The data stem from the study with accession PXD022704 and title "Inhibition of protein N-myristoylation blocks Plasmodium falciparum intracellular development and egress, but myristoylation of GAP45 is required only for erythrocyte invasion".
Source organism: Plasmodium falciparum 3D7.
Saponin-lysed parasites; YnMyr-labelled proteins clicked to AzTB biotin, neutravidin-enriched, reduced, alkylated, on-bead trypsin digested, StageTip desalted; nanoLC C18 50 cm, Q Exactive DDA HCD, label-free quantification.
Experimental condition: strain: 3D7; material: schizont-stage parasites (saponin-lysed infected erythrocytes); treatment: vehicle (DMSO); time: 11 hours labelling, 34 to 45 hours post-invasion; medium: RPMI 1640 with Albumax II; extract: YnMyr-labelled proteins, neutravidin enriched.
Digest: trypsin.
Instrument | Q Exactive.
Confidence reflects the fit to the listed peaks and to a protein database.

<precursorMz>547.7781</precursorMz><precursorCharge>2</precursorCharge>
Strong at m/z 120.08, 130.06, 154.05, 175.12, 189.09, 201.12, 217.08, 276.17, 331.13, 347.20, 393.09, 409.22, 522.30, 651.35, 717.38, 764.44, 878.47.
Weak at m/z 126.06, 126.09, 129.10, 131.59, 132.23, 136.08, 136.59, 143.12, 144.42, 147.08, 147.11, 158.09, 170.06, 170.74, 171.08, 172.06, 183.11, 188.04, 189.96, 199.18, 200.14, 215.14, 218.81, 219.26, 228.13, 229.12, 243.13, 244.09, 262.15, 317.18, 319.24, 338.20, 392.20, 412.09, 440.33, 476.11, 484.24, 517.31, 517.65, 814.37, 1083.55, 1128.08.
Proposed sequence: SENLELFSR [0.99]
Molecular formula: C47H75N13O17 | Precursor mass error: +1.1 ppm | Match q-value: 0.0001
Labelled peaks:
  175.12 y1
  262.15 y2
  409.22 y3
  522.30 y4
  651.35 y5
  764.44 y6
  878.47 y7
  217.08 b2
  331.13 b3
  158.09 y1-NH3
  189.09 a2
  200.14 int(NL-CO)
  215.14 int(LE-CO)
  228.13 int(NL)
  243.13 int(LE)
  244.09 int(EN)
  120.08 imm F